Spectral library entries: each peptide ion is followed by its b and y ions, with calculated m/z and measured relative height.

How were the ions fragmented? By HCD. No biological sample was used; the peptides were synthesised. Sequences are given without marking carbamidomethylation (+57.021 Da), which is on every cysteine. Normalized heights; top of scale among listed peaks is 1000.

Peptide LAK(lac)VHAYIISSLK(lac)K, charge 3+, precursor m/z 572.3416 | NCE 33
147.113 | 691 y1
185.128 | 634 b2
346.708 | 119 b6(2+)
347.229 | 690 y2
385.245 | 324 b3
460.313 | 181 y3
547.345 | 224 y4
616.356 | 269 y10(2+)
621.372 | 119 b5
634.377 | 1000 y5
692.409 | 243 b6
747.461 | 571 y6
765.948 | 158 y12(2+)
801.467 | 448 y13(2+)
855.472 | 668 b7
860.545 | 171 y7
968.556 | 371 b8
1023.608 | 146 y8
1094.646 | 262 y9

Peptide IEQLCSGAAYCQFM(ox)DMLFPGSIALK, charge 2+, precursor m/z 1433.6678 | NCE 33
147.113 | 128 y1
243.134 | 137 b2
331.234 | 123 y3
371.193 | 417 b3
531.350 | 72 y5
685.424 | 1000 y7
832.493 | 269 y8
1076.617 | 75 y10

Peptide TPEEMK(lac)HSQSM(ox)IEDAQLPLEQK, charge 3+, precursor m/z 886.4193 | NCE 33
147.113 | 125 y1
199.108 | 120 b2
275.171 | 119 y2
328.150 | 75 b3
404.214 | 103 y3
614.269 | 160 b10(2+)
614.351 | 1000 y5
687.787 | 101 b11(2+)
727.435 | 151 y6
866.364 | 73 b14(2+)
926.531 | 90 y8
1012.440 | 90 b8
1041.557 | 189 y9
1140.499 | 114 b9
1170.600 | 145 y10
1283.684 | 92 y11

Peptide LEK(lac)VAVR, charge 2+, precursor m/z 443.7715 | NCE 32
175.119 | 181 y1
222.650 | 4 y4(2+)
243.134 | 247 b2
274.187 | 107 y2
322.708 | 178 y5(2+)
345.224 | 497 y3
387.229 | 51 y6(2+)
443.250 | 221 b3
444.293 | 1000 y4
542.318 | 18 b4
613.356 | 4 b5
644.409 | 912 y5
712.424 | 4 b6
773.452 | 551 y6

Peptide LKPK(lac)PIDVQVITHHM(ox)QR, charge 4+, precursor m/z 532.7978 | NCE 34
175.119 | 854 y1
242.186 | 574 b2
270.181 | 1000 b4(2+)
294.140 | 172 y4(2+)
303.178 | 283 y2
318.708 | 168 b5(2+)
339.239 | 131 b3
362.669 | 482 y5(2+)
413.193 | 657 y6(2+)
432.763 | 170 b7(2+)
450.213 | 301 y3
469.735 | 791 y7(2+)
482.297 | 90 b8(2+)
519.269 | 998 y8(2+)
539.355 | 443 b4
583.298 | 668 y9(2+)
587.272 | 819 y4
632.833 | 398 y10(2+)
690.346 | 598 y11(2+)
724.331 | 424 y5
746.888 | 102 y12(2+)
749.492 | 108 b6
795.414 | 500 y13(2+)
825.378 | 760 y6
864.519 | 961 b7
938.463 | 491 y7
963.587 | 192 b8
1037.531 | 197 y8
1091.646 | 111 b9
1165.589 | 113 y9

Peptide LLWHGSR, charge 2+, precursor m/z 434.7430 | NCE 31
175.119 | 119 y1
227.175 | 198 b2
228.619 | 391 y4(2+)
262.151 | 60 y2
304.171 | 1 b5(2+)
319.172 | 462 y3
321.659 | 704 y5(2+)
378.201 | 307 y6(2+)
413.255 | 44 b3
456.231 | 776 y4
550.314 | 22 b4
607.335 | 3 b5
642.311 | 1000 y5
694.367 | 5 b6
755.395 | 138 y6

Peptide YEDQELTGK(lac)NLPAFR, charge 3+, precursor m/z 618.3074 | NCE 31
175.119 | 389 y1
245.642 | 153 y4(2+)
293.113 | 76 b2
322.187 | 65 y2
393.224 | 88 y3
408.140 | 93 b3
490.277 | 1000 y4
536.199 | 39 b4
538.298 | 67 y9(2+)
603.361 | 125 y5
665.241 | 107 b5
717.404 | 363 y6
879.373 | 48 b7
917.520 | 92 y7
936.395 | 23 b8
974.542 | 35 y8
1188.674 | 11 y10
1317.716 | 15 y11

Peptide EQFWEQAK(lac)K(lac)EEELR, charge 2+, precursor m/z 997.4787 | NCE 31
175.119 | 574 y1
258.108 | 1000 b2
288.203 | 317 y2
405.177 | 268 b3
417.246 | 83 y3
546.288 | 189 y4
637.833 | 98 y9(2+)
675.331 | 366 y5
720.299 | 248 b5
724.838 | 44 b10(2+)
789.360 | 22 b11(2+)
875.447 | 665 y6
932.957 | 26 y13(2+)
1075.563 | 374 y7
1146.600 | 514 y8
1274.659 | 459 y9
1403.701 | 147 y10
1589.781 | 33 y11
1706.754 | 22 b12
1736.849 | 21 y12

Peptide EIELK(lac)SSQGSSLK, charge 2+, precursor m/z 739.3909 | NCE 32
147.113 | 465 y1
243.134 | 433 b2
260.197 | 43 y2
310.174 | 84 y6(2+)
347.229 | 141 y3
372.177 | 235 b3
434.261 | 7 y4
485.261 | 151 b4
491.282 | 360 y5
494.253 | 70 b8(2+)
497.264 | 11 y9(2+)
553.806 | 66 y10(2+)
566.280 | 52 b10(2+)
619.341 | 50 y6
674.870 | 12 y12(2+)
685.377 | 11 b5
706.373 | 596 y7
793.405 | 1000 y8
859.441 | 8 b7
993.521 | 684 y9
1044.521 | 61 b9
1106.605 | 197 y10
1218.585 | 65 b11
1235.648 | 295 y11

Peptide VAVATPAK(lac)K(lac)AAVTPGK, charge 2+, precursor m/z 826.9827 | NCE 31
147.113 | 198 y1
171.113 | 703 b2
204.134 | 226 y2
270.181 | 698 b3
301.187 | 892 y3
341.218 | 371 b4
402.235 | 482 y4
442.266 | 186 b5
501.303 | 76 y5
522.308 | 34 y9(2+)
539.319 | 40 b6
572.340 | 199 y6
606.353 | 706 y11(2+)
610.356 | 44 b7
643.377 | 101 y7
656.877 | 237 y12(2+)
725.419 | 7 b14(2+)
810.472 | 186 b8
843.493 | 172 y8
1043.609 | 31 y9
1081.625 | 8 b10
1114.647 | 59 y10
1152.662 | 10 b11
1211.699 | 1000 y11
1251.731 | 17 b12
1312.747 | 182 y12
1383.784 | 168 y13
1482.853 | 21 y14
1553.890 | 9 y15